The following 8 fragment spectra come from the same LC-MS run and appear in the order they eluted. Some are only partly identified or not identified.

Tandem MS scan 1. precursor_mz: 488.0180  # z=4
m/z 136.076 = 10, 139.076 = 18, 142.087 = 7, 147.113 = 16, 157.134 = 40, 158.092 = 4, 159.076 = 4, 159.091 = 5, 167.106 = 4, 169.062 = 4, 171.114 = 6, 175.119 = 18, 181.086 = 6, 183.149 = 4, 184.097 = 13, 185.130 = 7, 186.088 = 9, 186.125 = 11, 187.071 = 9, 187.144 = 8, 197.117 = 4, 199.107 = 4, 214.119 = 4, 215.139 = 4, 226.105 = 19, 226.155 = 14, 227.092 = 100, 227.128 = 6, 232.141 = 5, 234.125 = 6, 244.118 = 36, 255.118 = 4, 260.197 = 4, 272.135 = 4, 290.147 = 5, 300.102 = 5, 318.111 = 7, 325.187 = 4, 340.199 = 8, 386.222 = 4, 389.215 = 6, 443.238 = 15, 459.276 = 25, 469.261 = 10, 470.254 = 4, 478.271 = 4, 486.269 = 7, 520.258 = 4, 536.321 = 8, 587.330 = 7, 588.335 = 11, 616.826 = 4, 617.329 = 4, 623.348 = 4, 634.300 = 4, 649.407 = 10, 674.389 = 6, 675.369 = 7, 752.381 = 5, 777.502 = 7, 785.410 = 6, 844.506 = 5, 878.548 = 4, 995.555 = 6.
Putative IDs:
* AIEGMLPKNPLGNHMAKK (confidence 60%)
Fragment annotation: {"147.11": "y1", "157.13": "a2", "185.13": "b2", "459.28": "y4-H2O", "470.25": "y17 4+", "785.41": "y7", "995.56": "y9"}

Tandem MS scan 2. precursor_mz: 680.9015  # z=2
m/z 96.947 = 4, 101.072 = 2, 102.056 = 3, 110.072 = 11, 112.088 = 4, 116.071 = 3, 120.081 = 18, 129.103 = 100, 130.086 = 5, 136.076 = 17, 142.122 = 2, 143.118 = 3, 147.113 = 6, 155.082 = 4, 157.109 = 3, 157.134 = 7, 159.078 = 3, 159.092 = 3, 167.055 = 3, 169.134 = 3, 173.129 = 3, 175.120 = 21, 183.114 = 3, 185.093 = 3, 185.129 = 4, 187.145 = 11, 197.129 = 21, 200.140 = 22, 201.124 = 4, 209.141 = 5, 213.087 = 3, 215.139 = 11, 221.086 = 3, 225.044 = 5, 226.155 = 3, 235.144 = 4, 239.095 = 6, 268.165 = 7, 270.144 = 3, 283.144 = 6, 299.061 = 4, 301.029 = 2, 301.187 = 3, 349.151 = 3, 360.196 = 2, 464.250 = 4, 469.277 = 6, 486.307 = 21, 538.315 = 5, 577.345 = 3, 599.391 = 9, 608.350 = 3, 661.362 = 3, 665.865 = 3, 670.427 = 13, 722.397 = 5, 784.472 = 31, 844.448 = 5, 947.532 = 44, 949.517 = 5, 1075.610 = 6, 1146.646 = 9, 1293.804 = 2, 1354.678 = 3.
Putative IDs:
* ITAKYNALPTLR (confidence 99%)
Molecular formula: C62H105N17O17
Monoisotopic mass: 1359.7874 Da
Matched intensity: 50%
Fragment annotation: {"112.09": "R-NH3 immonium", "136.08": "Y immonium", "157.11": "y1-H2O", "157.13": "internal AL-CO", "175.12": "y1", "185.13": "internal AL", "187.15": "a2", "197.13": "b2-H2O", "200.14": "internal AK", "215.14": "b2", "268.17": "b3-H2O", "301.19": "internal TAK", "349.15": "internal YNA", "464.25": "internal TAKY", "469.28": "y4-NH3", "486.31": "y4", "538.32": "y9 2+", "577.35": "b5", "599.39": "y5", "670.43": "y6", "784.47": "y7", "947.53": "y8"}

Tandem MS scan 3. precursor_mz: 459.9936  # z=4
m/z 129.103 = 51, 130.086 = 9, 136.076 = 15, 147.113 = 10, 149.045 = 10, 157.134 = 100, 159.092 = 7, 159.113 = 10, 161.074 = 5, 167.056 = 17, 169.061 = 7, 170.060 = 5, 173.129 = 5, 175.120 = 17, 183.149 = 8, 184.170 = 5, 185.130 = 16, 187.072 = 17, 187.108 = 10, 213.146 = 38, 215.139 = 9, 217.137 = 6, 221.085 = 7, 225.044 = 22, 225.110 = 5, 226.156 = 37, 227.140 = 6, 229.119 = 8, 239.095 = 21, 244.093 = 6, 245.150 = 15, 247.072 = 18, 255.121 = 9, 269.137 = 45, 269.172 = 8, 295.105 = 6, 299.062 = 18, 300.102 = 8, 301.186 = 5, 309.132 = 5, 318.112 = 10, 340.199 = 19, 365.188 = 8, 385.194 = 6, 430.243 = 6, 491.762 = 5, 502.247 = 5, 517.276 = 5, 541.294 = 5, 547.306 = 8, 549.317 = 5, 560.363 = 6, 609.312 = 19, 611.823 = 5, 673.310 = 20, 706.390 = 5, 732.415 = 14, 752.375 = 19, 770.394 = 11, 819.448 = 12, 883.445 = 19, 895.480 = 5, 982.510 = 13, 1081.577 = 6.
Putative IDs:
* AIEGMLPKNPLGNHM(ox)AK (confidence 90%)
Molecular formula: C79H133N23O23S2
Monoisotopic mass: 1835.9386 Da
Matched intensity: 39%
Fragment annotation: {"129.10": "y1-H2O", "130.09": "y1-NH3", "147.11": "y1", "157.13": "a2", "185.13": "b2", "225.11": "y6 3+", "300.10": "internal EGM-H2O", "301.19": "y3-CH4SO", "309.13": "internal GNH", "318.11": "internal EGM", "340.20": "internal PKN", "365.19": "y3", "385.19": "y7-NH3 2+", "502.25": "y4", "517.28": "b10-H2O 2+", "609.31": "y6-CH4SO", "611.82": "y11 2+", "673.31": "y6", "819.45": "y8-CH4SO", "883.45": "y8"}

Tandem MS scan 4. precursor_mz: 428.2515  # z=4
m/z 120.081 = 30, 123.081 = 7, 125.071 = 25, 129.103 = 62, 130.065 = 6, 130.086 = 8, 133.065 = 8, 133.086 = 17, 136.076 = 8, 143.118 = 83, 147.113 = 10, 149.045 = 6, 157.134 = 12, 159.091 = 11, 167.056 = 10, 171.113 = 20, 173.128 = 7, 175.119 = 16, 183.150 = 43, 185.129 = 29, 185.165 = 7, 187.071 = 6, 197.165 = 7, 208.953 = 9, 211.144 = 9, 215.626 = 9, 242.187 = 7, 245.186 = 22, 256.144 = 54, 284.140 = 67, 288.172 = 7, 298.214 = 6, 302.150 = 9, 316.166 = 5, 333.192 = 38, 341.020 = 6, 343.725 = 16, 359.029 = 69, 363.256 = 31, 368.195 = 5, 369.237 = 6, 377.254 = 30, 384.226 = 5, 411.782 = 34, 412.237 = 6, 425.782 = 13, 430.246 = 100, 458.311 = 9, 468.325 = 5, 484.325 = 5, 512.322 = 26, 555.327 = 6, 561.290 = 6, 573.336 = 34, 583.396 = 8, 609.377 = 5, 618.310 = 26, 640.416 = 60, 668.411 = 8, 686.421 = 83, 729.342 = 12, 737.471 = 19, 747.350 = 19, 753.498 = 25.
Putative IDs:
* IKKGGVGLPIEGMPWK (confidence 99%)
Molecular formula: C80H132N20O19S
Monoisotopic mass: 1708.9698 Da
Matched intensity: 34%
Fragment annotation: {"129.10": "y1-H2O", "130.09": "y1-NH3", "147.11": "y1", "159.09": "W immonium", "215.63": "y3 2+", "242.19": "b2", "316.17": "y2-NH3", "333.19": "y2", "377.25": "b8 2+", "412.24": "y3-H2O", "425.78": "b9 2+", "430.25": "y3", "484.33": "b5", "561.29": "y4", "583.40": "b6", "618.31": "y5", "640.42": "b7", "729.34": "y6-H2O", "747.35": "y6", "753.50": "b8"}

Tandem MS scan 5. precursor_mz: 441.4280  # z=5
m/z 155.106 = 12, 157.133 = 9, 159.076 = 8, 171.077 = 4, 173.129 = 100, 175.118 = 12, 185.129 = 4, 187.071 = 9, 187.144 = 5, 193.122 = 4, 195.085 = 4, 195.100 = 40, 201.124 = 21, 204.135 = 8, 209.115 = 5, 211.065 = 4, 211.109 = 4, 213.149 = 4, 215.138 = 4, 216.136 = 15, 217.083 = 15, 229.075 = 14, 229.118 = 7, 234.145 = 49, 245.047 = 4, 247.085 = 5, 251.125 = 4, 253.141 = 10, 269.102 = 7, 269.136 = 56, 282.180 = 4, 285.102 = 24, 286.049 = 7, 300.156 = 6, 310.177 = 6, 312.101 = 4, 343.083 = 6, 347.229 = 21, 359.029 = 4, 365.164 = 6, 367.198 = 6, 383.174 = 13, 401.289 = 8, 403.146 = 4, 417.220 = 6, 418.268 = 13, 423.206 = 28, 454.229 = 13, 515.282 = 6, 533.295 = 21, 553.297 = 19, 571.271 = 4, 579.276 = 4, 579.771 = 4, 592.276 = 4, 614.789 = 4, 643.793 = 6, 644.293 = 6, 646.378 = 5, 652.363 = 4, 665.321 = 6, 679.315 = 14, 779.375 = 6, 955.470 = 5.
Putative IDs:
* SLTDADHRKFADEALDALSK (confidence 90%)
Molecular formula: C94H151N27O34
Monoisotopic mass: 2202.0917 Da
Matched intensity: 36%
Fragment annotation: {"173.13": "a2", "201.12": "b2", "216.14": "y2-H2O", "234.15": "y2", "300.16": "internal ALD", "347.23": "y3", "403.15": "internal TDAD", "418.27": "y4", "515.28": "y5-H2O", "533.30": "y5", "646.38": "y6", "779.38": "b14 2+"}

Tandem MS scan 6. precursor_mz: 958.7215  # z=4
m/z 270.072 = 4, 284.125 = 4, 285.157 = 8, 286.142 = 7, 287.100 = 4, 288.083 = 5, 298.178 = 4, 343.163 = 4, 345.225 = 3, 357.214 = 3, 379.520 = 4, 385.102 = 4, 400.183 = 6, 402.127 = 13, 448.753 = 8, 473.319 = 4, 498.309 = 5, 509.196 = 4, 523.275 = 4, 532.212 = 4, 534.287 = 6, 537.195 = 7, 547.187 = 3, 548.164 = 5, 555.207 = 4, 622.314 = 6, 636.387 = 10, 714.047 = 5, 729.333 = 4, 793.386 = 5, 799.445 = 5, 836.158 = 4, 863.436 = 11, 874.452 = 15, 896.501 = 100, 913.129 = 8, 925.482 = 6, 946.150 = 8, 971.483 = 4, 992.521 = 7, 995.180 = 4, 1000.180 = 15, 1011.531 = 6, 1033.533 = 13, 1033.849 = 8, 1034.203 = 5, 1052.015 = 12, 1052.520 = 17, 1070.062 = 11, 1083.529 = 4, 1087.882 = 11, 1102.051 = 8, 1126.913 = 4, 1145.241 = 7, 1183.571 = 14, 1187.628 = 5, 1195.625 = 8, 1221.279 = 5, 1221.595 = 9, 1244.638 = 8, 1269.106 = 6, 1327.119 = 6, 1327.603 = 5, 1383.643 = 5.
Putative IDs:
* GINDGDYVYVDGNPVDRPYRGWKPSDPYYKVAR (confidence 90%)
Molecular formula: C174H251N47O52
Monoisotopic mass: 3830.8441 Da
Matched intensity: 44%
Fragment annotation: {"285.16": "b3", "287.10": "internal NDG", "288.08": "internal DGD", "343.16": "internal IND", "345.23": "y3", "400.18": "b4", "402.13": "internal NDGD", "448.75": "y7 2+", "473.32": "y4", "555.21": "b6-NH3", "636.39": "y5", "799.45": "y6", "874.45": "y22 3+", "896.50": "y7", "1000.18": "y25 3+", "1011.53": "y8", "1070.06": "y17 2+", "1195.63": "y10"}

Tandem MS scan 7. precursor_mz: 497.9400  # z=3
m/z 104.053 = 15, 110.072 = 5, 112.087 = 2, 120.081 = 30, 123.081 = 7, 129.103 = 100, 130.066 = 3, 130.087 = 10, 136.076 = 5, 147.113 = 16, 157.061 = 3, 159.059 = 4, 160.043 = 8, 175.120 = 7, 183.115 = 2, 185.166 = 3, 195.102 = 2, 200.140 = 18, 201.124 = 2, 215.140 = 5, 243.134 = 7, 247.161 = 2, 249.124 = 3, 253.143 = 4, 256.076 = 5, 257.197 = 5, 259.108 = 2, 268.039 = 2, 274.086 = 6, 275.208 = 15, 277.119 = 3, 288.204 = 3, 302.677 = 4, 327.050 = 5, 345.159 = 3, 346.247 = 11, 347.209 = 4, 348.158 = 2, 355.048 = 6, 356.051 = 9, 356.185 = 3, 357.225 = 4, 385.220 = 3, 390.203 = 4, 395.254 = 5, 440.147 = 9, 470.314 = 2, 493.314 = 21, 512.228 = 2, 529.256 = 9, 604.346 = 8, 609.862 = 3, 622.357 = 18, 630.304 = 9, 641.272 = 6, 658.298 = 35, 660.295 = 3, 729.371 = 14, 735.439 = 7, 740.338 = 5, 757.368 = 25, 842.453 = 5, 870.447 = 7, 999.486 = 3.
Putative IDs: unidentified

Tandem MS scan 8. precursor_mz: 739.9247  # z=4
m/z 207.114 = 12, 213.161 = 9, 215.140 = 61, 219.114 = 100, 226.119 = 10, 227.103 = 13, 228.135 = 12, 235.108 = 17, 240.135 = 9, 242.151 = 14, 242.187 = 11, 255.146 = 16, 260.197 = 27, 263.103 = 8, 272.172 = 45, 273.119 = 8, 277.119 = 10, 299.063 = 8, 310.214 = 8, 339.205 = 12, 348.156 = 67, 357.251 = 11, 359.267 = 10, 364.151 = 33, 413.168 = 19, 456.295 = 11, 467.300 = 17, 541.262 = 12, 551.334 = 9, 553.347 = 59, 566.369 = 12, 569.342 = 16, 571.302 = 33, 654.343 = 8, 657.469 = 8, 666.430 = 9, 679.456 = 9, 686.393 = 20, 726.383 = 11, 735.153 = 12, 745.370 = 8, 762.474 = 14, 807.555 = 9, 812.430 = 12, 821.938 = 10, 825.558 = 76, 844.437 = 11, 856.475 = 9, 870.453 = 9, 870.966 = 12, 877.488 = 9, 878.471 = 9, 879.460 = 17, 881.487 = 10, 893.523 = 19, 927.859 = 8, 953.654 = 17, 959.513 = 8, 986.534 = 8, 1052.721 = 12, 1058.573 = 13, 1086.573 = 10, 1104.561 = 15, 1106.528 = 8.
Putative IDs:
* LTINM(ox)VDRVLFDSGQAQVKPAGLKVLK (confidence 90%)
Molecular formula: C132H226N36O38S
Monoisotopic mass: 2955.6579 Da
Matched intensity: 37%
Fragment annotation: {"215.14": "b2", "226.12": "internal PAG", "242.15": "internal AGL", "242.19": "y2-H2O", "260.20": "y2", "273.12": "internal SGQ", "310.21": "b3-H2O", "339.21": "internal PAGL", "359.27": "y3", "467.30": "internal PAGLK", "566.37": "internal PAGLKV", "571.30": "b5-H2O", "657.47": "y6", "686.39": "y25 4+", "762.47": "y15 2+", "825.56": "y8", "844.44": "b15-H2O 2+", "893.52": "y17 2+", "953.65": "y9", "959.51": "b8", "1052.72": "y10", "1058.57": "b9"}

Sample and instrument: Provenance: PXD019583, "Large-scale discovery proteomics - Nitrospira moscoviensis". Sample source (organism): Nitrospira moscoviensis. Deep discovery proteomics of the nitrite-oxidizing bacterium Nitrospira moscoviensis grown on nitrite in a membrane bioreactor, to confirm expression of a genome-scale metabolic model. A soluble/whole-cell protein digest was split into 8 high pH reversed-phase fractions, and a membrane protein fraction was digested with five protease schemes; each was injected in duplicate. Conditions of this sample: strain: M-1; genome: NZ_CP011801.1; material: cells; medium: NOB mineral salts medium with nitrite; setting: membrane bioreactor, steady state; extract: membrane protein fraction (DDM solubilised). The protease used was trypsin. For these measurements the instrument was Q Exactive.